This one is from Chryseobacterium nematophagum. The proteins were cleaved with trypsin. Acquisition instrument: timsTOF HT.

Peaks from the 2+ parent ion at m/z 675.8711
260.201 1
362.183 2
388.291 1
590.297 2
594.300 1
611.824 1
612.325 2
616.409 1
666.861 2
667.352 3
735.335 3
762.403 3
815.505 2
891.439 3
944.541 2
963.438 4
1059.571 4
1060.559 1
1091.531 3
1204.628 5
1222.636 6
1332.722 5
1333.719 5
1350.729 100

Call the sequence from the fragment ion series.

For precursor m/z 675.8711 and charge 2+: neutral mass 1349.728 Da.

Starting from water plus a proton (19.018), the y series reads from the C-terminus:
y2 260.201: +241.183 = possibly K + L/I (order not shown)
y3 388.291: +128.090 = K
y5 616.409: +228.118 = possibly D + L/I, or E + V (order not shown)
y7 815.505: +199.096 = possibly A + Q (order not shown)
y8 944.541: +129.036 = E
y9 1059.571: +115.030 = D
y10 1222.636: +163.065 = Y
From the final y ion to the full peptide (MH+): 128.10 = K

Reading from the N-terminal end, the b series starts at a proton (1.007):
b 735.335: +734.328 = an unassigned stretch
b 963.438: +228.103 = possibly D + L/I, or E + V, or M + P, or N + N (order not shown)
b 1091.531: +128.093 = K
b 1204.628: +113.097 = L/I
Last b ion to MH+ minus water: 128.10 = K

These steps get as far as KYDE[199.096 Da][228.103 Da]KLK, leaving the gaps open. L = Leu or Ile.

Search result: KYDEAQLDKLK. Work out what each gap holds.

199.096: AQ, 199.096 by calculation
228.103: LD, 228.111 by calculation
The peptide's calculated mass is 1349.719 Da.

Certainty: almost certain
Fragment assignments:
* 260.201 = y2
* 388.291 = y3
* 594.300 = b10-NH3^2
* 611.824 = y10^2
* 616.409 = y5
* 666.861 = prec-H2O^2
* 667.352 = prec-NH3^2
* 735.335 = b6
* 815.505 = y7
* 944.541 = y8
* 963.438 = b8
* 1059.571 = y9
* 1091.531 = b9
* 1204.628 = b10
* 1222.636 = y10
* 1350.729 = prec